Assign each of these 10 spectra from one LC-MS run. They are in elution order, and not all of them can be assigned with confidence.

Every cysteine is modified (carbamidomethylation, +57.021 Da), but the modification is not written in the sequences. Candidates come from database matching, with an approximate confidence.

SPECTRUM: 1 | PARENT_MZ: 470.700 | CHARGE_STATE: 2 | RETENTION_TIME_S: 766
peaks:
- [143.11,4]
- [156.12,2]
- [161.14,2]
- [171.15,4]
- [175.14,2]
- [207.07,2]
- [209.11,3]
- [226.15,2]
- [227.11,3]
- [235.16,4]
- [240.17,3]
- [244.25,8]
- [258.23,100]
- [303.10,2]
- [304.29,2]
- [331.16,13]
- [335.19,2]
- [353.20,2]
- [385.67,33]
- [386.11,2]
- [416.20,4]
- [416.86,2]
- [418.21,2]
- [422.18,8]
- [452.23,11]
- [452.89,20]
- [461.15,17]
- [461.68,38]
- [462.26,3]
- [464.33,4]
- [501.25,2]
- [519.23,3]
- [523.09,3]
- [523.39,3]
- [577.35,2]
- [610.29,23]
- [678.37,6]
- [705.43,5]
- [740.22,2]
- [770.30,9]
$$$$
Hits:
1. GLCSTSCR (0.99)
Marked peaks:
175.14,y1
335.19,y2
422.18,y3
523.39,y4
610.29,y5
770.30,y6
385.67,y6++
171.15,b2
331.16,b3
418.21,b4
519.23,b5
501.25,b5-H2O
143.11,a2
461.68,precursor-H2O++

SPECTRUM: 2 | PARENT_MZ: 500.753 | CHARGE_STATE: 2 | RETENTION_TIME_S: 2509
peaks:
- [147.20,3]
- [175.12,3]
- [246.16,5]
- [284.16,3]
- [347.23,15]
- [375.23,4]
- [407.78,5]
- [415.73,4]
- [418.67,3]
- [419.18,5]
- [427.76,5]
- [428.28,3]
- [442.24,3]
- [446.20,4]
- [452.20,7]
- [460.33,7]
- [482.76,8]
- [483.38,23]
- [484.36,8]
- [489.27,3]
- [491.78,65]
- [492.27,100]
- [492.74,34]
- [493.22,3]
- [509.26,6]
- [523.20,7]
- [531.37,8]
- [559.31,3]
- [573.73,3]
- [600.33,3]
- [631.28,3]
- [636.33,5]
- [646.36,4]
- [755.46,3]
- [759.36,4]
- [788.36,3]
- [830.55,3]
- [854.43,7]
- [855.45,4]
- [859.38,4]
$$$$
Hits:
1. EGPADAITAR (0.99)
Marked peaks:
175.12,y1
246.16,y2
347.23,y3
460.33,y4
531.37,y5
646.36,y6
407.78,y8++
284.16,b3
755.46,b8
854.43,y9-NH3
452.20,b5-H2O
523.20,b6-H2O
636.33,b7-H2O
491.78,precursor-H2O++
855.45,y9-NH3 M+1

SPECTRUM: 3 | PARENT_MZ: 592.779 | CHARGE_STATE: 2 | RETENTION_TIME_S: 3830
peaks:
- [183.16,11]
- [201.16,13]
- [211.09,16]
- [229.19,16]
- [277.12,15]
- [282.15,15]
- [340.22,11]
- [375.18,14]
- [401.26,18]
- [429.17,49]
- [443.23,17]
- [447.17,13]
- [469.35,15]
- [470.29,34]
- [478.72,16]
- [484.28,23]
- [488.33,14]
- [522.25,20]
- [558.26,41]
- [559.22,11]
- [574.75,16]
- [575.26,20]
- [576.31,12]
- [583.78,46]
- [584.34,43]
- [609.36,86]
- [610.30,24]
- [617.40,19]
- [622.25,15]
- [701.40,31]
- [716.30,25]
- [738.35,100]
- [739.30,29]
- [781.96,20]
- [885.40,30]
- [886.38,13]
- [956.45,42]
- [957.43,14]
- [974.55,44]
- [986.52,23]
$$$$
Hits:
1. EVAFESFNGGK (0.99)
Marked peaks:
375.18,y4
522.25,y5
609.36,y6
738.35,y7
885.40,y8
443.23,y8++
956.45,y9
478.72,y9++
229.19,b2
447.17,b4
576.31,b5
211.09,b2-H2O
282.15,b3-H2O
429.17,b4-H2O
558.26,b5-H2O
201.16,a2
583.78,precursor-H2O++
559.22,b5-H2O M+1
610.30,y6 M+1
739.30,y7 M+1
886.38,y8 M+1
957.43,y9 M+1

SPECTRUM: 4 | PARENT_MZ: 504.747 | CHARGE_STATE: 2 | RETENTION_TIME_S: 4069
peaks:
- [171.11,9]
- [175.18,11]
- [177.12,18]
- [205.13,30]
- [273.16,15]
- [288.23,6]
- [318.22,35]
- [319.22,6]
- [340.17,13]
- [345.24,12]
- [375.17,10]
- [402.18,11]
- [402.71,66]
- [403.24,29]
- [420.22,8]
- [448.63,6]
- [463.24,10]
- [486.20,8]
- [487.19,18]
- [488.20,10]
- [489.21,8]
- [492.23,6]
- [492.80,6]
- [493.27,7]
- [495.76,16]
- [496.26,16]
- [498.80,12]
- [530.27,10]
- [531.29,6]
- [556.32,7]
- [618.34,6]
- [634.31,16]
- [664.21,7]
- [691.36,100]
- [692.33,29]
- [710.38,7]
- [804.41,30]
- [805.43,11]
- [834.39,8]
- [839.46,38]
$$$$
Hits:
1. GFLGECGLR (0.65)
2. GFIGECGLR (0.35)
Marked peaks under the best match:
175.18,y1
288.23,y2
345.24,y3
634.31,y5
691.36,y6
804.41,y7
402.71,y7++
205.13,b2
318.22,b3
375.17,b4
664.21,b6
834.39,b8
486.20,b5-H2O
177.12,a2
495.76,precursor-H2O++
692.33,y6 M+1
805.43,y7 M+1

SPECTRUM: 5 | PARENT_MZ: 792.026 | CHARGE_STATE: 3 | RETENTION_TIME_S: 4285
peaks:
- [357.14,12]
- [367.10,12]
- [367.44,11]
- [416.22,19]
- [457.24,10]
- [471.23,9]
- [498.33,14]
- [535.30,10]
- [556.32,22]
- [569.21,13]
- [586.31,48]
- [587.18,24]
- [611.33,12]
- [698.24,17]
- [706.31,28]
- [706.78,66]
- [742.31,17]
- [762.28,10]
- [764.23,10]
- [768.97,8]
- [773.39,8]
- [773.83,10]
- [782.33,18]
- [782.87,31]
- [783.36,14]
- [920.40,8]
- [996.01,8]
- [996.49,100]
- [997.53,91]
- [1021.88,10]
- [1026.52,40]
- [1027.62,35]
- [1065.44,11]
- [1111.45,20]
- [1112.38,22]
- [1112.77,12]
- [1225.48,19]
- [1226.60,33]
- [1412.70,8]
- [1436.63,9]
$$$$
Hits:
1. MLSPDNMSHGATGEALQVSGTDR (0.60)
Marked peaks:
535.30,y5
762.28,y7
611.33,y18+++
1021.88,y20++
1065.44,y21++
920.40,b18++
996.49,b9-NH3

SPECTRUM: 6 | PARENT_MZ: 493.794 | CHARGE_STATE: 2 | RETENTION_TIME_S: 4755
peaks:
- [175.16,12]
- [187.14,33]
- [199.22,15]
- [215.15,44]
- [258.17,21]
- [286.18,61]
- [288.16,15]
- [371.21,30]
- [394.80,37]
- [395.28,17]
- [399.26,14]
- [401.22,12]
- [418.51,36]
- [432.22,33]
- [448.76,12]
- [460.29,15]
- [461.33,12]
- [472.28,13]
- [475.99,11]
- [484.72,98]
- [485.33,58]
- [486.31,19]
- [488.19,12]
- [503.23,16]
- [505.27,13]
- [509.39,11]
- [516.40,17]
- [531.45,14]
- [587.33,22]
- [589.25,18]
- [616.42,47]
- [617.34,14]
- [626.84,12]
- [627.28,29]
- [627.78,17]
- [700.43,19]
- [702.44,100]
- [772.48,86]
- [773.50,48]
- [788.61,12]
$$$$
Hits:
1. LTGVLDALGK (0.90)
Marked peaks:
503.23,y5
616.42,y6
772.48,y8
215.15,b2
371.21,b4
187.14,a2
484.72,precursor-H2O++
617.34,y6 M+1
773.50,y8 M+1

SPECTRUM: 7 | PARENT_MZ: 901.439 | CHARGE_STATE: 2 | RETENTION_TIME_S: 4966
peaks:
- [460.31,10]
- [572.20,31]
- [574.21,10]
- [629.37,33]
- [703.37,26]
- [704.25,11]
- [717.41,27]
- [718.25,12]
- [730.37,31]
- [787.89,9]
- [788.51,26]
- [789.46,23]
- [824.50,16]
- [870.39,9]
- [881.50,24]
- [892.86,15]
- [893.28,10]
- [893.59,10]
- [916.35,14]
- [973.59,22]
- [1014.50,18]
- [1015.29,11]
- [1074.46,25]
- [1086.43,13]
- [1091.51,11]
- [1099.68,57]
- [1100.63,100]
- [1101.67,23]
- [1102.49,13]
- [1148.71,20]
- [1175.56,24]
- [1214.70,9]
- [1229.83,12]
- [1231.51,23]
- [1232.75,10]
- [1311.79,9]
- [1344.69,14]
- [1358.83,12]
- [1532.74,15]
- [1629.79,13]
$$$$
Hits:
1. IDSEEEPDVASTLQIR (0.90)
Marked peaks:
717.41,y6
788.51,y7
1099.68,y10
574.21,b5
703.37,b6
1014.50,b9
704.25,b6 M+1
718.25,y6 M+1

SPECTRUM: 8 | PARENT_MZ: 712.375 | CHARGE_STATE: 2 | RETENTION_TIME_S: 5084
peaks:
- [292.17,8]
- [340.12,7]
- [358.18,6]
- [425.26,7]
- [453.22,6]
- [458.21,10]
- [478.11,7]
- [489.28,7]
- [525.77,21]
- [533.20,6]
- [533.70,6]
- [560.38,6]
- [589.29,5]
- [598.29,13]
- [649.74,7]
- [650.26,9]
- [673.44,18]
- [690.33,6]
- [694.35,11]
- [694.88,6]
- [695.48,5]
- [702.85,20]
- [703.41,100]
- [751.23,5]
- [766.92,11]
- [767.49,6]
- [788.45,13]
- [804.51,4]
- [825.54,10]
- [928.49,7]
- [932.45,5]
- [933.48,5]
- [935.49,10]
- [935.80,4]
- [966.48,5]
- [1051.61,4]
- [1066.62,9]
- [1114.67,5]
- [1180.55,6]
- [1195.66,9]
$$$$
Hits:
1. EVEMFDLALTKK (0.99)
Marked peaks:
560.38,y5
673.44,y6
788.45,y7
1066.62,y9
1195.66,y10
598.29,y10++
358.18,b3
751.23,b6
589.29,y10-H2O++
340.12,b3-H2O
935.49,y8 or b8
703.41,precursor-H2O++

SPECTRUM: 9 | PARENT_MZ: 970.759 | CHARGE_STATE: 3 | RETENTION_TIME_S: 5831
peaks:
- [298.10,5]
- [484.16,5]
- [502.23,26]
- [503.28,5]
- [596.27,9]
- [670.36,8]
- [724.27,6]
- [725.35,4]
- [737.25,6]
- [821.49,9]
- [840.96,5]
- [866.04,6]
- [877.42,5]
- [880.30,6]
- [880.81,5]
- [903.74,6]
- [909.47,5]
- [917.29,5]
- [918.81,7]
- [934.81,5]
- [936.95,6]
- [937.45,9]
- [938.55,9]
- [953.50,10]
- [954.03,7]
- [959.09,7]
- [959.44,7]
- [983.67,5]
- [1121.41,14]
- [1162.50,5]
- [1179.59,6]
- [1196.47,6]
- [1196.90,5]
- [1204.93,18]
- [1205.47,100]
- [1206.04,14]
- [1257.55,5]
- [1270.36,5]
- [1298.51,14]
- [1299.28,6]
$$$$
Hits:
1. DTVWPAPAVTITADSQNCDGSQCFNR (0.90)
Marked peaks:
596.27,y4
724.27,y5
1257.55,y10
880.30,y15++
936.95,y16++
1121.41,y20++
1205.47,y22++
1298.51,y23++
502.23,b4
670.36,b6
937.45,b9
298.10,b3-H2O
484.16,b4-H2O
909.47,a9
503.28,b4 M+1

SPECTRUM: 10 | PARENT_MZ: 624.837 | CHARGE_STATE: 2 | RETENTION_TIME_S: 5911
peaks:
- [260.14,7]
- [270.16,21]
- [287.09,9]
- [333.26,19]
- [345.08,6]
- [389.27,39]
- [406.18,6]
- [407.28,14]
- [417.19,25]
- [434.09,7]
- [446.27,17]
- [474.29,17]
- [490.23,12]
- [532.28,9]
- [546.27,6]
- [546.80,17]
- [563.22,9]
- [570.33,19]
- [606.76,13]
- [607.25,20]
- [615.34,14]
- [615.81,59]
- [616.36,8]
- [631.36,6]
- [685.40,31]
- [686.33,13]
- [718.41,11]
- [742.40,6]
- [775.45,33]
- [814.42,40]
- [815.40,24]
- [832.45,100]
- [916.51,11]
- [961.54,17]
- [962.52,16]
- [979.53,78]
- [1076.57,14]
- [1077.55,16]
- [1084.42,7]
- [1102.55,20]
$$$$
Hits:
1. VGIFGGSNALWK (0.99)
Marked peaks:
333.26,y2
446.27,y3
631.36,y5
718.41,y6
775.45,y7
832.45,y8
979.53,y9
490.23,y9++
546.80,y10++
270.16,b3
417.19,b4
474.29,b5
916.51,b10
1102.55,b11
961.54,y9-H2O
389.27,a4
615.81,precursor-H2O++

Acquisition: The material is from Prymnesium parvum. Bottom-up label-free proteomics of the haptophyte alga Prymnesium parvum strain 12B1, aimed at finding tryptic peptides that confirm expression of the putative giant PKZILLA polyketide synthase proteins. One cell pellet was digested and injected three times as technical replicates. Recorded for this sample: strain: 12B1; material: lyophilized cell pellet; extract: tryptic peptides (urea/SDS lysate). The proteins had been digested by trypsin. Fragmentation was carried out by CID, with Orbitrap Fusion as the instrument. Fragment masses are of low resolution, good to about 0.5 m/z.